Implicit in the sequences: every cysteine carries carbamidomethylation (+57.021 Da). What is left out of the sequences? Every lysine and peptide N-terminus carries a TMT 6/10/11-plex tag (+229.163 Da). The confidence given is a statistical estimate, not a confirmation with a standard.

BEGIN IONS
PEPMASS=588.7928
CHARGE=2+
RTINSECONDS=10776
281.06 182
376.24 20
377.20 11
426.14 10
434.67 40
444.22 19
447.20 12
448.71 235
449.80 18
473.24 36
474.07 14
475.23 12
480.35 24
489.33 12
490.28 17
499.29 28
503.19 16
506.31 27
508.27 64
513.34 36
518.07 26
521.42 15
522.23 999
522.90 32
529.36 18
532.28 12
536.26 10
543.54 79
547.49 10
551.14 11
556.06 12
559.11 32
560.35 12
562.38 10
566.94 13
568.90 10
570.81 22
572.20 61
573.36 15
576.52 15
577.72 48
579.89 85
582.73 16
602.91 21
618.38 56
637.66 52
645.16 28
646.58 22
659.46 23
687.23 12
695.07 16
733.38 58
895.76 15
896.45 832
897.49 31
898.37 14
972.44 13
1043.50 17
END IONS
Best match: FLQDYFD (0.99)
Modifications: only the fixed ones
Elemental formula: C54[13C]4H78N9[15N]O16
Explained intensity: 37%
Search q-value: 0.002
Measured neutral mass: 1175.571 Da
Termini: one end was not made by the enzyme
Assigned peaks:
y2+: 281.06
b2-NH3+: 473.24
b2-NH3+ M+1: 474.07
y4+: 559.11
precursor-H2O++: 579.89
b3+: 618.38
b4+: 733.38
b5+: 896.45
b5+ M+1: 897.49

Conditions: The sample was obtained from Homo sapiens. Sample details: run type: fraction series; strain: Jurkat; material: cells; health: T-cell acute lymphoblastic leukemia cell line; time: 4 hours; tmt channels: vehicle (DMSO) x3, ALV1 1 µM, ALV2 1 µM; fraction: 4. Peptides were generated by digestion with trypsin. Acquisition details: instrument Orbitrap Fusion Lumos, fragmentation CID. The fragment scans are low resolution (about ±0.5 m/z).